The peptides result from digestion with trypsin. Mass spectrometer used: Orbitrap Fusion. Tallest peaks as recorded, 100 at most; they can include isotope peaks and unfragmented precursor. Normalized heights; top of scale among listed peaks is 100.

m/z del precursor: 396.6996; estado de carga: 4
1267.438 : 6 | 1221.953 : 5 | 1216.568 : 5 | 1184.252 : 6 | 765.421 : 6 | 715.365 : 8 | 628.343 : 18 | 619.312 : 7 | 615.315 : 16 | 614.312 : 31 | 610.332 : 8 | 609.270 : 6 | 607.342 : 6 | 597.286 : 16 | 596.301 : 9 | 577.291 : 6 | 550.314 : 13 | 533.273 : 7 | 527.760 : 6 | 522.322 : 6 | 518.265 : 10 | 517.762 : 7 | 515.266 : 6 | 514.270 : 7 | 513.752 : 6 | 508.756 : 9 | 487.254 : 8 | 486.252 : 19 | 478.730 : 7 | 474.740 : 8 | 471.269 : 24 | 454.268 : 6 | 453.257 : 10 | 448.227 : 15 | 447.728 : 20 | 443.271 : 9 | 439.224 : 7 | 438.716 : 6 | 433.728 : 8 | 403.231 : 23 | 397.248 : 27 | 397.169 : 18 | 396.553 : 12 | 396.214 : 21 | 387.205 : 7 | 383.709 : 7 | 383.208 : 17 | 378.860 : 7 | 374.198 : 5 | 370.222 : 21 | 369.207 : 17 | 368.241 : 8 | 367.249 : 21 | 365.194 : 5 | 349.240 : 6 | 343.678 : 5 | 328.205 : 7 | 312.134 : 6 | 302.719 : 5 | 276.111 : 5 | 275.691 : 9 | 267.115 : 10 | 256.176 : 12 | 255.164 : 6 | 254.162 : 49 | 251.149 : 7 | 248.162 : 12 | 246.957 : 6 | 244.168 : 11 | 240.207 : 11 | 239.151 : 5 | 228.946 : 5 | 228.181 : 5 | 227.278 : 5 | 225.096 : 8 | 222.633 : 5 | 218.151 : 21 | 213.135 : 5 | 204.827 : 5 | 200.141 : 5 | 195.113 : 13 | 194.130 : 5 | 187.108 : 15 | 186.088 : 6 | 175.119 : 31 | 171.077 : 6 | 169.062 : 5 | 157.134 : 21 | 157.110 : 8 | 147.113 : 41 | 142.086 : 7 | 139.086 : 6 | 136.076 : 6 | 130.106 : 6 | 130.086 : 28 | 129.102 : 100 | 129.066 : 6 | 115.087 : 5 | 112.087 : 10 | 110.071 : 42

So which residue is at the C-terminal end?
Lysine (K)

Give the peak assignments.
110.071 → imm. H
112.087 → imm. R-17
129.102 → y1-18
130.086 → y1-17
130.106 → y1-18 iso1
147.113 → y1
175.119 → b3-18^2+
200.141 → y2-18
218.151 → y2
254.162 → b2
255.164 → b2 iso1
312.134 → int(SSH)
349.240 → b3-18
367.249 → b3
374.198 → b7-18^2+
383.208 → b7^2+
383.709 → b7^2+ iso1
403.231 → y4
438.716 → b8-18^2+
447.728 → b8^2+
448.227 → b8^2+ iso1
474.740 → b9-17^2+
478.730 → y9^2+
514.270 → y5-18
517.762 → b10-18^2+
609.270 → y12^2+
610.332 → b6-18
619.312 → y6
628.343 → b6

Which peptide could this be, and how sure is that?
1. RPLSSSHEASEGQAK (confident)

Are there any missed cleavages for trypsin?
No site was missed.